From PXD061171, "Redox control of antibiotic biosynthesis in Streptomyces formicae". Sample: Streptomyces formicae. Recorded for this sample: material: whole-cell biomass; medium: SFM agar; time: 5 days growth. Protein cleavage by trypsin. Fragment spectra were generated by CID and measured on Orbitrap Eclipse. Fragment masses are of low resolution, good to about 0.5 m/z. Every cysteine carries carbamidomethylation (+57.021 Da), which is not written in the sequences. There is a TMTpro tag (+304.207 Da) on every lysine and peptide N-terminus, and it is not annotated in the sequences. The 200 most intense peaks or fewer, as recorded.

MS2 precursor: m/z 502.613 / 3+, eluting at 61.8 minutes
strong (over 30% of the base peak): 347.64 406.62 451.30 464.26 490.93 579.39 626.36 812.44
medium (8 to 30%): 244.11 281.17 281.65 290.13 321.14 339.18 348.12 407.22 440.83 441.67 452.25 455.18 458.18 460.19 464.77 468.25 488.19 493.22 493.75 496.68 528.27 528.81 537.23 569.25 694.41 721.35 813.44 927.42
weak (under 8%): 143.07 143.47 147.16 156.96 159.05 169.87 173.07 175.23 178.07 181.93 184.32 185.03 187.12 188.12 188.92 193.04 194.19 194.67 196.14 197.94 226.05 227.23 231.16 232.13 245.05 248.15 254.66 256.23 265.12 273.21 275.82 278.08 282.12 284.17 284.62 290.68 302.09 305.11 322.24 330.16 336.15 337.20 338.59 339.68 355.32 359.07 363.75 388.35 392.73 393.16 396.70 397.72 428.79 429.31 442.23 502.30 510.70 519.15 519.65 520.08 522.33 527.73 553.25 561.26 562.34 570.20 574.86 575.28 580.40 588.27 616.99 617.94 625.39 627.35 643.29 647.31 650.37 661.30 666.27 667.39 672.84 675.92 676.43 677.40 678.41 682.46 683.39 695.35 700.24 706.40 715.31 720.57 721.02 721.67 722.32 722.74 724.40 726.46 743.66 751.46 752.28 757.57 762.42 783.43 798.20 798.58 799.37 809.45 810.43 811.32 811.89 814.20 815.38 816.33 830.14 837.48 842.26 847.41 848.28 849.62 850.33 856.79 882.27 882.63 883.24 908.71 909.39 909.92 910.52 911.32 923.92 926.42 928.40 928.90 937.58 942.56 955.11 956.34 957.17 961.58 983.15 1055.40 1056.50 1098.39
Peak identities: [(451.30, "y1+ +K"), (579.39, "y2+ +Q"), (290.13, "y2++"), (694.41, "y3+ +D"), (347.64, "y3++"), (440.83, "y4++ +W"), (468.25, "b1+ +Y"), (569.25, "b2+ +T"), (626.36, "b3+ +G"), (812.44, "b4+ +W"), (406.62, "b4++"), (927.42, "b5+ +D"), (464.26, "b5++"), (528.27, "b6++ +Q"), (562.34, "y2-NH3+"), (676.43, "y3-H2O+"), (677.40, "y3-NH3+"), (455.18, "b5-H2O++"), (496.68, "prec-H2O+++"), (159.05, "imm(W)"), (452.25, "y1+ 13C"), (570.20, "b2+ 13C"), (580.40, "y2+ 13C"), (627.35, "b3+ 13C"), (678.41, "y3-NH3+ 13C"), (695.35, "y3+ 13C"), (813.44, "b4+ 13C"), (928.40, "b5+ 13C")]
Sequences that fit:
  YTGWDQK, probability 99%
Theoretical neutral mass: 1504.8171 Da | Bond coverage: 6 of 6 | Taxon: Streptomyces formicae | Precursor neutral mass: 1504.817 Da | Stretches of unproven order: none